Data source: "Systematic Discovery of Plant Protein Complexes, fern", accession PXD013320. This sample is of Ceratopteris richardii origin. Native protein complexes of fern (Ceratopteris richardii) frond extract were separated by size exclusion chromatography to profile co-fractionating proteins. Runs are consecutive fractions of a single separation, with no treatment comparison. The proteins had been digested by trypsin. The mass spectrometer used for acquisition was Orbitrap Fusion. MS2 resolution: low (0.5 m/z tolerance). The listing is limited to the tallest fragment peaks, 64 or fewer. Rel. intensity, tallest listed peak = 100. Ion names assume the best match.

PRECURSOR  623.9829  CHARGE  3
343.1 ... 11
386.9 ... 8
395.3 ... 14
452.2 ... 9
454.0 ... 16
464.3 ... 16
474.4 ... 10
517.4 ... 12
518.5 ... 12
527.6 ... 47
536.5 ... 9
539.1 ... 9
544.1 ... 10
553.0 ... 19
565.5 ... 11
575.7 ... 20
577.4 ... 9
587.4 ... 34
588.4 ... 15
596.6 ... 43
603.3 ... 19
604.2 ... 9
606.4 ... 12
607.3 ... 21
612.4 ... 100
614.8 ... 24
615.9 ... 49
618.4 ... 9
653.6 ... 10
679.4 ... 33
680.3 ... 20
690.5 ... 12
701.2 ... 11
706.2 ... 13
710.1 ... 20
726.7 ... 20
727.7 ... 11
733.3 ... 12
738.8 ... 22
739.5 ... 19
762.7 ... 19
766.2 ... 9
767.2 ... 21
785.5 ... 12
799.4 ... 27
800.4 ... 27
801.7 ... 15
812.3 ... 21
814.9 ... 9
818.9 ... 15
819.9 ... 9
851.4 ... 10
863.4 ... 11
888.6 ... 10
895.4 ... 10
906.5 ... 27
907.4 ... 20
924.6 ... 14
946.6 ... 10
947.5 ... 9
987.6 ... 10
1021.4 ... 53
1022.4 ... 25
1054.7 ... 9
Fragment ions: 395.3 -> y3; 452.2 -> y4; 565.5 -> y5; 679.4 -> y7; 766.2 -> y8; 924.6 -> y10; 536.5 -> y11++; 799.4 -> b7; 946.6 -> b8; 553.0 -> b10++; 596.6 -> b11++; 653.6 -> b13++; 710.1 -> b14++; 587.4 -> b11-H2O++; 615.9 -> b12-H2O++; 612.4 -> y13-H2O++ or b5-NH3
Matches:
1) ERVEDGIFGTSGGIGFTK 90%
Modified residues: none; Chemical formula: C82H128N22O28; Monoisotopic mass: 1868.9268 Da; Precursor error: +0.0 ppm; Share of listed intensity explained: 35%; Backbone bonds with an ion: 7 of 17; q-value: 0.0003; Organism: Ceratopteris richardii; Measured neutral mass: 1868.927 Da